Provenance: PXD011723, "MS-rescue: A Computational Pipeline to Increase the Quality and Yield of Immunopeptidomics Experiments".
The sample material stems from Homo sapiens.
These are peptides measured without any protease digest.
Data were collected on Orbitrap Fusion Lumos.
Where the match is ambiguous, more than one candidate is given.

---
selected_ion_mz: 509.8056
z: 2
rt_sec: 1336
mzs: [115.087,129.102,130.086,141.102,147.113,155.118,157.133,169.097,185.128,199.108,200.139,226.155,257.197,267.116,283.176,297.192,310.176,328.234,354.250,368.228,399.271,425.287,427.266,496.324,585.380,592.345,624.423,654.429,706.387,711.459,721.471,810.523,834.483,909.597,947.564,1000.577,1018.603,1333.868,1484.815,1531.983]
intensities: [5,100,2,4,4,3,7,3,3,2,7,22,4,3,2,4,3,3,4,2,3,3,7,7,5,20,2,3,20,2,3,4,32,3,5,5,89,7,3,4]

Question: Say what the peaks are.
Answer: 147.113 -> y1 +K; 310.176 -> y2 +Y; 592.345 -> y5 +PGK; 706.387 -> y6 +N; 834.483 -> y7 +K; 947.564 -> y8 +L; 185.128 -> b2 +AL; 427.266 -> b4 +KN; 129.102 -> y1-H2O; 130.086 -> y1-NH3; 157.133 -> a2; 399.271 -> a4; 1018.603 -> p; 283.176 -> PGK internal

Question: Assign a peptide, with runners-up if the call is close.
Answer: ALKNPGKYK
ID confidence: firm, 99%

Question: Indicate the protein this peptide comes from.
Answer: S-formylglutathione hydrolase (ESD, P10768), residues 159 to 167.

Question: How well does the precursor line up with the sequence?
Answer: We calculate m/z 509.8058, so the error is -0.5 ppm.